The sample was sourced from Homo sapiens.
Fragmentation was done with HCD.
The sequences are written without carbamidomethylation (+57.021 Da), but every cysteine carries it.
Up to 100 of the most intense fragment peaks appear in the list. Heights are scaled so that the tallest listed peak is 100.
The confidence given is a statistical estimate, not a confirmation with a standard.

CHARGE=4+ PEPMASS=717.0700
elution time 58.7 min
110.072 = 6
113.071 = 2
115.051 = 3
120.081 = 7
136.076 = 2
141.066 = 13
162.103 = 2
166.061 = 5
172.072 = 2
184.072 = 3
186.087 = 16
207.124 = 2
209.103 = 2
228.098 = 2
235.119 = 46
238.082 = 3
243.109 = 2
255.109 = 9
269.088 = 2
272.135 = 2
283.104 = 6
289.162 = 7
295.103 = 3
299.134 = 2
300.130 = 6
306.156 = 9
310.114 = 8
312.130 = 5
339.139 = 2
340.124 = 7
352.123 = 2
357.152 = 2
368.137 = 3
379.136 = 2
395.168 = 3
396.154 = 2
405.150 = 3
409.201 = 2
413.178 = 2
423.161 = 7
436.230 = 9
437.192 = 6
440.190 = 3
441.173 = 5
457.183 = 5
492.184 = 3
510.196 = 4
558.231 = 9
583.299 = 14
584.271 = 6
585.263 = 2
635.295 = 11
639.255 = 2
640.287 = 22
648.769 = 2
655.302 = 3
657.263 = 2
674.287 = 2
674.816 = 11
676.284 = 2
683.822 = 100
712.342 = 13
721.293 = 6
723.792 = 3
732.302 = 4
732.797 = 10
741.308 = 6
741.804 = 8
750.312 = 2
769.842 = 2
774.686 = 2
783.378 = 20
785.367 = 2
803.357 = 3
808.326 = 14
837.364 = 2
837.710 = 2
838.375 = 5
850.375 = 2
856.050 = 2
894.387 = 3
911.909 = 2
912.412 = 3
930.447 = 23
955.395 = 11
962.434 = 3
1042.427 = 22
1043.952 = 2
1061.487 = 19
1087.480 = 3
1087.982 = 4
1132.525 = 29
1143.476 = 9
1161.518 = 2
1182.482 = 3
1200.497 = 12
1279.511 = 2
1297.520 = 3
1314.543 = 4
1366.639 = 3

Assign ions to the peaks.
289.162: y3 +GGR, 436.230: y4 +F, 583.299: y5 +F, 712.342: y6 +E, 783.378: y7 +A, 930.447: y8 +F, 1061.487: y9 +M, 1132.525: y10 +A, 635.295: y11++ +H, 1366.639: y12 +P, 683.822: y12++, 769.842: y14++ +GD, 838.375: y15++ +H, 911.909: y16++ +F, 962.434: y17++ +T, 1087.480: y19++ +SY, 803.357: y21+++ +SF, 856.050: y23+++ +GT, 115.051: b2 +GG, 186.087: b3 +A, 300.130: b4 +N, 357.152: b5 +G, 750.312: b15++, 272.135: y3-NH3, 674.816: y12-H2O++, 283.104: b4-NH3, 339.139: b5-H2O, 340.124: b5-NH3, 440.190: b6-H2O, 441.173: b6-NH3, 674.287: b8-H2O, 741.308: b15-H2O++, 741.804: b15-NH3++, 172.072: int(NG), 207.124: int(PH-CO), 209.103: int(HA), 235.119: int(PH), 243.109: int(GAN), 306.156: int(PHA), 310.114: int(HGD), 457.183: int(FHGD), 655.302: int(PHAMFA), 110.072: immonium H, 120.081: immonium F, 136.076: immonium Y, 912.412: y16++ iso1, 1087.982: y19++ iso1

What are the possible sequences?
GGANGTSFSYTFHGDPHAMFAEFFGGR
Probability: 0.99
Other possibilities: -